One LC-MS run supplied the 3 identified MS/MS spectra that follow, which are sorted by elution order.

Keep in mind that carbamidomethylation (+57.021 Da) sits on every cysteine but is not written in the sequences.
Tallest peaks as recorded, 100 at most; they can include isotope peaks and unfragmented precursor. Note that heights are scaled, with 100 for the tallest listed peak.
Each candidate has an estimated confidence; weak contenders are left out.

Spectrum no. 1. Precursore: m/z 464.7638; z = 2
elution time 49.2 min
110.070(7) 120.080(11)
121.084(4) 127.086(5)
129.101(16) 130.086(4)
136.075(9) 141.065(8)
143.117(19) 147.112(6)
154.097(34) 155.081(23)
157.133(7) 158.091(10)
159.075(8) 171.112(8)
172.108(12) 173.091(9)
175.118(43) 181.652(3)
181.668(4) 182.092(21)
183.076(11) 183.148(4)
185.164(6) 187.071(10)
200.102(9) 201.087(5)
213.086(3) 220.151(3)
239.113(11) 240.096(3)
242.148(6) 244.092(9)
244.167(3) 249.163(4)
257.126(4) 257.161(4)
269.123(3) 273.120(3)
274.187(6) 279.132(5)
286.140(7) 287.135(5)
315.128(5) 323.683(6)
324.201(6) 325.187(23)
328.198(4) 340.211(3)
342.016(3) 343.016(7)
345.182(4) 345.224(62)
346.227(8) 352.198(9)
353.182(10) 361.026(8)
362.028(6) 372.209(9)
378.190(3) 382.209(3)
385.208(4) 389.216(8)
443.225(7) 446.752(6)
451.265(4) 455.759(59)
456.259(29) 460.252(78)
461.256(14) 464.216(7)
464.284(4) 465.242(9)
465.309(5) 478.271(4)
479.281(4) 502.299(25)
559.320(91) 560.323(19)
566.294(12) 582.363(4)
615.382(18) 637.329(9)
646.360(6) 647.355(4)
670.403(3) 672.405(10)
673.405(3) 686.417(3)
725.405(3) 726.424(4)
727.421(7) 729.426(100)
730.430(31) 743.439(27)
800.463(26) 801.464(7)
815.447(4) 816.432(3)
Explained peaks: 175.12 [y1] | 274.19 [y2] | 345.22 [y3] | 460.25 [y4] | 559.32 [y5] | 672.41 [y6] | 729.43 [y7] | 800.46 [y8] | 200.10 [b2] | 257.13 [b3] | 158.09 [y1-NH3] | 257.16 [y2-NH3] | 328.20 [y3-NH3] | 443.23 [y4-NH3] | 182.09 [b2-H2O] | 183.08 [b2-NH3] | 239.11 [b3-H2O] | 240.10 [b3-NH3] | 352.20 [b4-H2O] | 353.18 [b4-NH3] | 451.27 [b5-H2O] | 566.29 [b6-H2O] | 637.33 [b7-H2O] | 172.11 [a2] | 455.76 [p-H2O++] | 143.12 [GL-CO internal] | 159.08 [DA-CO internal] | 171.11 [GL internal] | 187.07 [DA internal] | 242.15 [AGL internal] | 286.14 [VDA internal] | 385.21 [GLVD internal] | 346.23 [y3 13C] | 456.26 [p-H2O++ 13C] | 461.26 [y4 13C] | 560.32 [y5 13C] | 673.41 [y6 13C] | 730.43 [y7 13C] | 801.46 [y8 13C]
Top candidate: QAGLVDAVR
Certainty: 0.99
Modified residues: none | Formula: C39H69N13O13

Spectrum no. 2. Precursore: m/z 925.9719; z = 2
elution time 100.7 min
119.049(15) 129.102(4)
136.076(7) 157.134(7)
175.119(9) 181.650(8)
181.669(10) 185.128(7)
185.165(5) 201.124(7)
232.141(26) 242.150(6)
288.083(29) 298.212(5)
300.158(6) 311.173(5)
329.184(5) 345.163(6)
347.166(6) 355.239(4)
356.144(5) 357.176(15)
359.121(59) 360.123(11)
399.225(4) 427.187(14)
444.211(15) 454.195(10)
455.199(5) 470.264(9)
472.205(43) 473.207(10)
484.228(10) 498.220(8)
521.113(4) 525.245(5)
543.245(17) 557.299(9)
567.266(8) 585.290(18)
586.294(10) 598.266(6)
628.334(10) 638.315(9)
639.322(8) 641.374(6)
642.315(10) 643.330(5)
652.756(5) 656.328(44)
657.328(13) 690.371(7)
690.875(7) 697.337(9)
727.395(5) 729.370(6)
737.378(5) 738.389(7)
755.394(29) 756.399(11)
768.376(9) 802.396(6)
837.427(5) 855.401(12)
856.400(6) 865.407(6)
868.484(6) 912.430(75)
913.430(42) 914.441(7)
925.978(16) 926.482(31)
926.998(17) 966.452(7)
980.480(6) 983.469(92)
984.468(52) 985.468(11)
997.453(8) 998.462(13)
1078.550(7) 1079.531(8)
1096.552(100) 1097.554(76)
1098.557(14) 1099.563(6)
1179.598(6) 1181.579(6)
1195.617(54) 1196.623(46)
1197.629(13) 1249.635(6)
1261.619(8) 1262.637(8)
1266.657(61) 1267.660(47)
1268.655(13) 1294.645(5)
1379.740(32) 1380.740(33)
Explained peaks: 175.12 [y1] | 232.14 [y2] | 347.17 [y3] | 484.23 [y4] | 598.27 [y5] | 697.34 [y6] | 768.38 [y7] | 855.40 [y8] | 912.43 [y9] | 983.47 [y10] | 1096.55 [y11] | 1195.62 [y12] | 1266.66 [y13] | 1379.74 [y14] | 690.37 [y14++] | 288.08 [b3] | 359.12 [b4] | 472.21 [b5] | 585.29 [b6] | 656.33 [b7] | 755.39 [b8] | 868.48 [b9] | 1078.55 [y11-H2O] | 1079.53 [y11-NH3] | 1249.64 [y13-NH3] | 454.20 [b5-H2O] | 638.32 [b7-H2O] | 737.38 [b8-H2O] | 444.21 [a5] | 628.33 [a7] | 727.40 [a8] | 925.98 [p++] | 157.13 [AI-CO internal] | 185.13 [AI internal] | 242.15 [IAG internal] | 298.21 [AIL internal] | 300.16 [DAI internal] | 329.18 [IAGS internal] | 357.18 [GDAI internal] | 360.12 [b4 13C] | 455.20 [b5-H2O 13C] | 473.21 [b5 13C] | 586.29 [b6 13C] | 657.33 [b7 13C] | 690.88 [y14++ 13C] | 756.40 [b8 13C] | 856.40 [y8 13C] | 913.43 [y9 13C] | 914.44 [y9 13C2] | 926.48 [p++ 13C] | 984.47 [y10 13C] | 985.47 [y10 13C2] | 1097.55 [y11 13C] | 1098.56 [y11 13C2] | 1099.56 [y11 13C3] | 1196.62 [y12 13C] | 1197.63 [y12 13C2] | 1267.66 [y13 13C] | 1268.66 [y13 13C2] | 1380.74 [y14 13C]
Top candidate: DGDAILAVIAGSAVNHDGR
Certainty: 0.99
Modified residues: none | Formula: C77H127N25O28

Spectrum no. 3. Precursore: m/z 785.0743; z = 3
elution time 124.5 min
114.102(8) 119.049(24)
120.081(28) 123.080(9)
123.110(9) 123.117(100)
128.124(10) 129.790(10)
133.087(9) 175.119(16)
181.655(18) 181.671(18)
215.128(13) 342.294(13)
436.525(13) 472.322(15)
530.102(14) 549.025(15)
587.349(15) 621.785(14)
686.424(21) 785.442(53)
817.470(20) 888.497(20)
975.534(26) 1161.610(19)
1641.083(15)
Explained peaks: 175.12 [y1] | 472.32 [y4] | 587.35 [y5] | 686.42 [y6] | 817.47 [y7] | 888.50 [y8] | 975.53 [y9] | 1161.61 [y11]
Top candidate: ASPTSPPEQVVVDASAMVDLLAR
Certainty: 0.90
Modified residues: none | Formula: C101H169N27O35S

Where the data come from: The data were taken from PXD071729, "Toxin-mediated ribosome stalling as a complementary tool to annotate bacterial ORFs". The sample was obtained from Mycobacterium tuberculosis H37Rv. Digestion: trypsin. Run on Orbitrap Eclipse.